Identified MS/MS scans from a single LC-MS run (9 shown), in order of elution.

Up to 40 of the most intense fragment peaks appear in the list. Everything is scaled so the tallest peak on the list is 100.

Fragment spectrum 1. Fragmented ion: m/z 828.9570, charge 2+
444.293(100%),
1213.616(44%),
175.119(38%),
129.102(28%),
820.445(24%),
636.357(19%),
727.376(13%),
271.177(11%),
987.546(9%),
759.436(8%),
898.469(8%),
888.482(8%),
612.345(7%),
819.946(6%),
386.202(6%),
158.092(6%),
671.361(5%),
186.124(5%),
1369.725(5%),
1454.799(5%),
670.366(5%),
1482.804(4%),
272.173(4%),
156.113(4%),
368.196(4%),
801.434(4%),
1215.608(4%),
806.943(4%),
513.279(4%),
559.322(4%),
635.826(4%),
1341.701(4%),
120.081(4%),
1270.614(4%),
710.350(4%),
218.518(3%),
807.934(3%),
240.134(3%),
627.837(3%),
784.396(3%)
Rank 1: AGKEQRVETVDGVLR
ID confidence: almost certain, 99%
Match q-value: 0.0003
Order taken from the database: A1-E4, Q5-R6, T9-V10
Assigned peaks: 175.119 y1, 444.293 y4, 559.322 y5, 759.436 y7, 888.482 y8, 987.546 y9, 636.357 y11++, 386.202 b4, 670.366 b6, 898.469 b8, 1213.616 b11, 1270.614 b12, 635.826 b12++, 1369.725 b13, 1482.804 b14, 158.092 y1-NH3, 271.177 y2-NH3, 627.837 y11-NH3++, 240.134 b3-NH3, 368.196 b4-H2O, 1454.799 a14, 819.946 prec-H2O++, 820.445 prec-NH3++, 186.124 internal GK, 513.279 internal EQRV

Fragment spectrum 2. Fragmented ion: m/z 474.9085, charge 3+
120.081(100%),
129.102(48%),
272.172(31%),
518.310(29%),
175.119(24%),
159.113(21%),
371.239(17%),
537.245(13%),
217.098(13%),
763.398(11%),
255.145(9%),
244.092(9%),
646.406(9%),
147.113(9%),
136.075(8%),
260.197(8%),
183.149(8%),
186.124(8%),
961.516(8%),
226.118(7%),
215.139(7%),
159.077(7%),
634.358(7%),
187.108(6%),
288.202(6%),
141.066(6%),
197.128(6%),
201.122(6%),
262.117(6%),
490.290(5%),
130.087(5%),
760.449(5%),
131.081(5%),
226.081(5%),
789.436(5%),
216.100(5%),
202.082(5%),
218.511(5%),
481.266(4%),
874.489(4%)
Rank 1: FNEASNNKFVPR
ID confidence: almost certain, 99%
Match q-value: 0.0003
Order taken from the database: F1-N2, E3-A4
Assigned peaks: 175.119 y1, 272.172 y2, 371.239 y3, 186.124 y3++, 518.310 y4, 646.406 y5, 760.449 y6, 874.489 y7, 961.516 y8, 481.266 y8++, 262.117 b2, 255.145 y2-NH3, 131.081 internal AS-CO, 141.066 internal AS-H2O, 159.077 internal AS, 197.128 internal VP, 202.082 internal SN, 216.100 internal NE-CO, 226.081 internal NE-H2O, 244.092 internal NE, 120.081 Imm-F

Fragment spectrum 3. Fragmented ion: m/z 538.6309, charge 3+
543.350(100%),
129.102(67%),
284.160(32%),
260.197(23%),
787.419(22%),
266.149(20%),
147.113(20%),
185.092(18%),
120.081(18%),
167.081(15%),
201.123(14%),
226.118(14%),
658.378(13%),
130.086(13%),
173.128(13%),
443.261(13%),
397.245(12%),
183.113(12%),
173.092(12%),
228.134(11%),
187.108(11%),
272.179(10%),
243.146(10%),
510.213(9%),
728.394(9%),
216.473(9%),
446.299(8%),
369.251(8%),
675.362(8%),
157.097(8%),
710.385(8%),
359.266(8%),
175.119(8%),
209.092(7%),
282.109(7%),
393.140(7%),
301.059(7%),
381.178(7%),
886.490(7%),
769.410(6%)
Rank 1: LNKSPSTVEDPSVLK
ID confidence: almost certain, 99%
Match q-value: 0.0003
Order taken from the database: L1-N2, K3-S4, P5-T7
Assigned peaks: 147.113 y1, 260.197 y2, 359.266 y3, 446.299 y4, 543.350 y5, 272.179 y5++, 658.378 y6, 787.419 y7, 886.490 y8, 228.134 b2, 443.261 b4, 728.394 b7, 129.102 y1-H2O, 130.086 y1-NH3, 769.410 y7-H2O, 710.385 b7-H2O, 157.097 internal SP-CO, 167.081 internal SP-H2O, 173.128 internal TV-CO, 183.113 internal TV-H2O, 185.092 internal SP, 187.108 internal SV, 201.123 internal TV, 243.146 internal NK, 266.149 internal PSV-H2O, 284.160 internal PSV, 397.245 internal PSVL

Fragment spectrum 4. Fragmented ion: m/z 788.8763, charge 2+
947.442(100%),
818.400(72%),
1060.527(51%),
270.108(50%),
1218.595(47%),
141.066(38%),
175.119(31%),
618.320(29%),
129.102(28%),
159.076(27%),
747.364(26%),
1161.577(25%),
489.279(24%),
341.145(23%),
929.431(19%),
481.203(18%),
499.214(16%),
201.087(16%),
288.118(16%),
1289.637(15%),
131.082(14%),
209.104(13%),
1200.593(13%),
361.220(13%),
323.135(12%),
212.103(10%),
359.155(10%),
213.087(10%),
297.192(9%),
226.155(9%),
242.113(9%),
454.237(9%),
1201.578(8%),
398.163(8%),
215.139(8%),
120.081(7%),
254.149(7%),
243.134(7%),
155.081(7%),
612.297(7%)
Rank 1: GTEAGTIEAEEQSVR
ID confidence: almost certain, 99%
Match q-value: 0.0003
Order taken from the database: G1-T2, S13-V14
Assigned peaks: 175.119 y1, 361.220 y3, 489.279 y4, 618.320 y5, 747.364 y6, 818.400 y7, 947.442 y8, 1060.527 y9, 1161.577 y10, 1218.595 y11, 1289.637 y12, 159.076 b2, 288.118 b3, 359.155 b4, 929.431 y8-H2O, 1200.593 y11-H2O, 1201.578 y11-NH3, 141.066 b2-H2O, 270.108 b3-H2O, 341.145 b4-H2O, 398.163 b5-H2O, 499.214 b6-H2O, 612.297 b7-H2O, 131.082 a2, 201.087 internal EA, 215.139 internal TI, 243.134 internal IE

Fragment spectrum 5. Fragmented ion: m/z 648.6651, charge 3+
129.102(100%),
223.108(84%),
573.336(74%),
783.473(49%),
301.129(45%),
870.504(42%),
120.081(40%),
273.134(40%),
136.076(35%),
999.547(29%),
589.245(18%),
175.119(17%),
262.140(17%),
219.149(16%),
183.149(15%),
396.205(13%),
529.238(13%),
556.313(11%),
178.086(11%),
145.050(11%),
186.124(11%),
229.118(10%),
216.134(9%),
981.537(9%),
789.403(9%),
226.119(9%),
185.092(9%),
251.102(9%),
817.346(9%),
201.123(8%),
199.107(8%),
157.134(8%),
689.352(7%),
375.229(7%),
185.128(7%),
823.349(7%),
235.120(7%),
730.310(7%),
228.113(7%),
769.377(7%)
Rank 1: HYLDSNSKESPIPTSLR
ID confidence: almost certain, 99%
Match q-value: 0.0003
Order taken from the database: H1-Y2, L3-D4, S5-N6, P11-I12, P13-L16
Assigned peaks: 175.119 y1, 573.336 y5, 783.473 y7, 870.504 y8, 999.547 y9, 301.129 b2, 529.238 b4, 730.310 b6, 817.346 b7, 556.313 y5-NH3, 981.537 y9-H2O, 396.205 b3-H2O, 273.134 a2, 185.092 internal SP, 199.107 internal PT, 201.123 internal SL, 216.134 internal SK, 229.118 internal LD, 136.076 Imm-Y

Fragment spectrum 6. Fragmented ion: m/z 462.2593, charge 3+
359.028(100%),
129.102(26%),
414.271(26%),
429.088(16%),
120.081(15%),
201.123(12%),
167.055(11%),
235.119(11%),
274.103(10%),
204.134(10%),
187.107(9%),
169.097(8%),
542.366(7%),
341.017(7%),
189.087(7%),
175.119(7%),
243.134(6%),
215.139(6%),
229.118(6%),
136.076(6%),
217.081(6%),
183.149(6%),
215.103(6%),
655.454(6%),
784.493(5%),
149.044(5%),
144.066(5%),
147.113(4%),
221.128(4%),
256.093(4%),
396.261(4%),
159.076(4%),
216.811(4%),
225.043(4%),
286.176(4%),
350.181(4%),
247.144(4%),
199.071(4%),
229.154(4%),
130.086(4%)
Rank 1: VDTGDLEIKPLGK
ID confidence: almost certain, 99%
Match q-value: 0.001
Order taken from the database: V1-D2, T3-L6, P10-L11
Assigned peaks: 147.113 y1, 204.134 y2, 414.271 y4, 542.366 y5, 655.454 y6, 784.493 y7, 215.103 b2, 129.102 y1-H2O, 130.086 y1-NH3, 396.261 y4-H2O, 187.107 a2

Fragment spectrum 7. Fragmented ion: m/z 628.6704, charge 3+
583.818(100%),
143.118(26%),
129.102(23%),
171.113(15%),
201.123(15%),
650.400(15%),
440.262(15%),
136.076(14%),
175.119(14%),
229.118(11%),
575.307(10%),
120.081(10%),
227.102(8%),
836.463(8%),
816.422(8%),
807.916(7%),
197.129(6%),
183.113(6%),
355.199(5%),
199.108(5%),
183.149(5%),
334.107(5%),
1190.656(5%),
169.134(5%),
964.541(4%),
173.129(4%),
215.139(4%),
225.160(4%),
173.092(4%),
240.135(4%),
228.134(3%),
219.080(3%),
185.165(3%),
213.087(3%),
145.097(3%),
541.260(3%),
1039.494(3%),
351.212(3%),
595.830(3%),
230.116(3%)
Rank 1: GLVGLYDPPRPETAGSVR
ID confidence: highly likely, 90%
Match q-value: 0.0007
Order taken from the database: G1-L2, G4-D7, P8-R10, P11-V17
Assigned peaks: 175.119 y1, 816.422 y8, 583.818 y11++, 807.916 y15++, 171.113 b2, 575.307 y11-NH3++, 143.118 a2, 145.097 internal TA-CO, 173.092 internal TA, 199.108 internal PE-CO, 213.087 internal DP, 227.102 internal PE, 351.212 internal PPR, 136.076 Imm-Y

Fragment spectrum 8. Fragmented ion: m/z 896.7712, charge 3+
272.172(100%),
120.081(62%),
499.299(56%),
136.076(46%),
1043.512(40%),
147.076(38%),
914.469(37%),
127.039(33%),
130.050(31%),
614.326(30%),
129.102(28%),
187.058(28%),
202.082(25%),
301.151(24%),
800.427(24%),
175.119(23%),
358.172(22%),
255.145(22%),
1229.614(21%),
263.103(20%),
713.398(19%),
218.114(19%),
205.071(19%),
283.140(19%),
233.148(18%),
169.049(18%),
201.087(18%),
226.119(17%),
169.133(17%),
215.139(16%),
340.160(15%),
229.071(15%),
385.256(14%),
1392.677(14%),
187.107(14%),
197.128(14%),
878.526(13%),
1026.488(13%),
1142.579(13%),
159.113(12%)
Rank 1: NSVGVAEEPVSGGIYSVENSVDNIPR
ID confidence: almost certain, 99%
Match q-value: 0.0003
Order taken from the database: N1-S2, V5-I14
Assigned peaks: 175.119 y1, 272.172 y2, 385.256 y3, 499.299 y4, 614.326 y5, 713.398 y6, 800.427 y7, 914.469 y8, 1043.512 y9, 1142.579 y10, 1229.614 y11, 1392.677 y12, 202.082 b2, 301.151 b3, 358.172 b4, 255.145 y2-NH3, 1026.488 y9-NH3, 283.140 b3-H2O, 340.160 b4-H2O, 159.113 internal SV-CO, 169.133 internal PV-CO, 187.107 internal SV, 197.128 internal PV, 201.087 internal AE, 136.076 Imm-Y

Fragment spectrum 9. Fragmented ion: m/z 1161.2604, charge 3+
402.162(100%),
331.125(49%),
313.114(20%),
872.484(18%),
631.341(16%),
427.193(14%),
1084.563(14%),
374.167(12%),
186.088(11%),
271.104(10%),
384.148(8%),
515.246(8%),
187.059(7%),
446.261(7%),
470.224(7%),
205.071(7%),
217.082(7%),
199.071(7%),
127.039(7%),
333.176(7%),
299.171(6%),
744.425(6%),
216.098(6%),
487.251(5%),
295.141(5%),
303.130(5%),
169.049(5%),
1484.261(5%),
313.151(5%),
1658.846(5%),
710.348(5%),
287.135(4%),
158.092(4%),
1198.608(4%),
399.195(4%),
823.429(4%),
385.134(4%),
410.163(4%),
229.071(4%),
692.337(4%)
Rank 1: DTNAIPSQNPSVISSAGAIGKQFNPDGAIGQIGEK
ID confidence: highly likely, 90%
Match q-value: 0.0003
Order taken from the database: D1-T2, P6-I19, G20-F23, P25-D26, G27-A28, G30-Q31, G33-K35
Assigned peaks: 333.176 y3, 446.261 y4, 631.341 y6, 744.425 y7, 872.484 y9, 1084.563 y11, 1198.608 y12, 1658.846 y16, 1484.261 y30++, 217.082 b2, 331.125 b3, 402.162 b4, 515.246 b5, 199.071 b2-H2O, 313.114 b3-H2O, 384.148 b4-H2O, 385.134 b4-NH3, 303.130 a3, 374.167 a4, 487.251 a5, 158.092 internal NA-CO, 186.088 internal NA, 216.098 internal TN, 287.135 internal TNA, 295.141 internal PSQ-H2O, 299.171 internal NAI, 313.151 internal PSQ, 427.193 internal PSQN

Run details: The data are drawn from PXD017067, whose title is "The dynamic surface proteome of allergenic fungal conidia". Recorded for this sample: organism: Alternaria alternata; material: resting conidia. The protein sample was treated with trypsin for digestion. Source instrument: Q Exactive.